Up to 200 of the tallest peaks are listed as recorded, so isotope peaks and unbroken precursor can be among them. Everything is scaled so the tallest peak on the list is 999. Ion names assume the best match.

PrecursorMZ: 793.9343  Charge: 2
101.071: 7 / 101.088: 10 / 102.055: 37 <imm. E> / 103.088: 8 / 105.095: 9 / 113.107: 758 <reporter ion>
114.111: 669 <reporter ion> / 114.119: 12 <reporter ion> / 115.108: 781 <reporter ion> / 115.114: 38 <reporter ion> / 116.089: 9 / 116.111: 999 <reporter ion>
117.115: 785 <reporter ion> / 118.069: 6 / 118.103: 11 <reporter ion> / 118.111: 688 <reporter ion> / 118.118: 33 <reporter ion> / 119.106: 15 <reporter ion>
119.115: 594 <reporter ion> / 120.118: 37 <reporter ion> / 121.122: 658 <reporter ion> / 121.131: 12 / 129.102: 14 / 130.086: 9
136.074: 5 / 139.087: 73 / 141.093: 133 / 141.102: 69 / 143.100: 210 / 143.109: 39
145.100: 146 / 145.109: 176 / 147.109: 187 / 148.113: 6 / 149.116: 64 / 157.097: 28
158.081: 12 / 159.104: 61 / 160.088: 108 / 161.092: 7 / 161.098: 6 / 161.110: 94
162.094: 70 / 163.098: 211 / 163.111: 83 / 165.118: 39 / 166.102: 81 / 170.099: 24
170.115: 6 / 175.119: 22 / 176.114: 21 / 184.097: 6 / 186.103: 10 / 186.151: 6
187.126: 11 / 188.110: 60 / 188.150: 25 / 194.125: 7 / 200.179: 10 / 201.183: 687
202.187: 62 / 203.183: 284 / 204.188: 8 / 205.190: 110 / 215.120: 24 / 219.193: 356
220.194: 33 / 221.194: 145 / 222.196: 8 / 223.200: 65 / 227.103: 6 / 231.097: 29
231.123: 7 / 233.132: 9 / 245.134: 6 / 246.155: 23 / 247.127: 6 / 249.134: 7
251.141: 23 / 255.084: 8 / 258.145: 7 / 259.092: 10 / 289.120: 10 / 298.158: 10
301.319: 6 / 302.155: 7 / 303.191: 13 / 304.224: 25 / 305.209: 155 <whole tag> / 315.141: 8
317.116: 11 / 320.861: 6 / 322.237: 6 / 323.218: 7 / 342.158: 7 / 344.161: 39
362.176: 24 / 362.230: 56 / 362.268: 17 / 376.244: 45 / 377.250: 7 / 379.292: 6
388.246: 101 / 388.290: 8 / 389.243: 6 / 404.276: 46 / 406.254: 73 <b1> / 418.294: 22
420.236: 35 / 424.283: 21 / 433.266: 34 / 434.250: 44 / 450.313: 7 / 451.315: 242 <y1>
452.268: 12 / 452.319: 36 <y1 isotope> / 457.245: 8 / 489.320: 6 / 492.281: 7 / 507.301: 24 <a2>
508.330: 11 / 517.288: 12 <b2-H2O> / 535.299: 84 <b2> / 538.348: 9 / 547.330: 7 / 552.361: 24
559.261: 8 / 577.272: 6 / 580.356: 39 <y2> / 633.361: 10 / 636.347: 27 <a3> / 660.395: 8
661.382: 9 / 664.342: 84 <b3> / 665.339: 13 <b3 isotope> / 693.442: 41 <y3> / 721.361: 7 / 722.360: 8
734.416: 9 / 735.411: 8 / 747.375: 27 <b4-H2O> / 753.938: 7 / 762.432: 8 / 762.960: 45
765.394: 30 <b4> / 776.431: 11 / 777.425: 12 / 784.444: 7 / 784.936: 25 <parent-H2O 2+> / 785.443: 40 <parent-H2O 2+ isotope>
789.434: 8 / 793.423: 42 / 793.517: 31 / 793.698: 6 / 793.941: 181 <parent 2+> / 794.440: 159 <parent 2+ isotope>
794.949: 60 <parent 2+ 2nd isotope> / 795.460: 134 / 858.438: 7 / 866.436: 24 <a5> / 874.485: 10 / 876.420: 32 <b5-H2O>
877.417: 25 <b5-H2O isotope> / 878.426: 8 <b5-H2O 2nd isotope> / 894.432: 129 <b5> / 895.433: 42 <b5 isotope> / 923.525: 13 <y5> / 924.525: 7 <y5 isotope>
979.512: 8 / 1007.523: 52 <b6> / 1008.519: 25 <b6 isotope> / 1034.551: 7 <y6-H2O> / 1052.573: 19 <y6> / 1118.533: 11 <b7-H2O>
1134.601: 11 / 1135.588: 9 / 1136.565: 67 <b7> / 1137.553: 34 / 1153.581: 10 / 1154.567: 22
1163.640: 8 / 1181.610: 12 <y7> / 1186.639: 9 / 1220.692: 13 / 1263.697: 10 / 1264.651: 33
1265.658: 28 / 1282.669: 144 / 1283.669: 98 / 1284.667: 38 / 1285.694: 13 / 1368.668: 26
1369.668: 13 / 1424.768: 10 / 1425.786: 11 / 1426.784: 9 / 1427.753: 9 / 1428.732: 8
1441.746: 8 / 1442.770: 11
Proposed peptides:
1. (itraq8)-TEETELEK(itraq8) 0.99
Formula: C54[13C]14H115N15[15N]2O25
Precursor error: -7.6 ppm
Intensity explained: 58%
Backbone bonds with an ion: 7 of 7
Precursor neutral mass: 1585.854 Da
Residues whose order the peaks leave open: none

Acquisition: The specimen is from Microcystis aeruginosa. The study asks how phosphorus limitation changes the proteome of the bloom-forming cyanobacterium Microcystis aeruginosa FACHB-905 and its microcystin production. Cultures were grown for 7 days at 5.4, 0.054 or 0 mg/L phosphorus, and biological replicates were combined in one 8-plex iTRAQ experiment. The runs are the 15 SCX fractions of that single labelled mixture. Conditions of this sample: strain: FACHB-905; material: cells; medium: BG-11 with varied phosphorus; time: 7 days; mixed conditions: phosphorus 5.4 mg/L (2 replicates), 0.054 mg/L (3 replicates), 0 mg/L (3 replicates); fraction: SCX fraction 7. Protease used: trypsin. Instrument = Q Exactive HF; fragmentation = HCD.